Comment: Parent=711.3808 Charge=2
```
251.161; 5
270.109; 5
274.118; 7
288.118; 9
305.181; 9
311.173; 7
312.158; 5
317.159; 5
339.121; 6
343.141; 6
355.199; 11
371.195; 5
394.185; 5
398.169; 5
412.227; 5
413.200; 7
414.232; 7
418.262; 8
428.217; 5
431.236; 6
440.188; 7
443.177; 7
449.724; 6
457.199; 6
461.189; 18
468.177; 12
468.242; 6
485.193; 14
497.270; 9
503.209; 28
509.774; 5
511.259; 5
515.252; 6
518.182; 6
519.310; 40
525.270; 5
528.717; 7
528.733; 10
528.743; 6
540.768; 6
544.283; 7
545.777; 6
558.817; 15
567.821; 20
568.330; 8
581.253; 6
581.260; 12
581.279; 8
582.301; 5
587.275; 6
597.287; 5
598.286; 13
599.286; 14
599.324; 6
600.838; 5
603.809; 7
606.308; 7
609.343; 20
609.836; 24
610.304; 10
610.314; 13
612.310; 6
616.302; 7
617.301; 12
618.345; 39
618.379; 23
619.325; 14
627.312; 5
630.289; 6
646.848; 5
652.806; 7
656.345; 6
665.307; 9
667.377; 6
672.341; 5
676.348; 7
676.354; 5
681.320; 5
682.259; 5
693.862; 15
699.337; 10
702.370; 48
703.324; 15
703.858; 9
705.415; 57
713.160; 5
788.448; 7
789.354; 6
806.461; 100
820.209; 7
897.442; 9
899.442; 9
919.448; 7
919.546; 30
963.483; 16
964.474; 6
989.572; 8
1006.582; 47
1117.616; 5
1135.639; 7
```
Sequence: GETQSLTSVTLGTK
Confidence: 99%
Modifications: none
Theoretical neutral mass: 1420.7409 Da
Explained intensity: 51%
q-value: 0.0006
Protein match: Polyribonucleotide nucleotidyltransferase (pnp, A0AA37KL73)
Position in protein: 367-380
Protein's organism: Phocaeicola dorei
Neutral mass: 1420.747 Da
Order not fixed by the main ion series: G1-E2, G12-K14
Matched peaks: b3-H2O (270.109), b3 (288.118), y3 (305.181), b4-H2O (398.169), y4 (418.262), b5-H2O (485.193), b5 (503.209), y5 (519.310), y11-H2O^2+ (558.817), y11^2+ (567.821), b6-H2O (598.286), y12-H2O^2+ (609.343), y12-NH3^2+ (609.836), b6 (616.302), y12^2+ (618.345), y6 (618.379), b7-H2O (699.337), precursor-H2O^2+ (702.370), y7 (705.415), y8-H2O (788.448), y8 (806.461), y9 (919.546), y10 (1006.582), y11-NH3 (1117.616)

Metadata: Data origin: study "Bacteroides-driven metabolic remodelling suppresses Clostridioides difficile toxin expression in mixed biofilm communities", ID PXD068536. The sample is from Phocaeicola dorei CL02T00C15. Sample details: strain: CL02T00C15; medium: SAB+ broth. The digest was prepared with trypsin. MS/MS acquired on timsTOF Pro.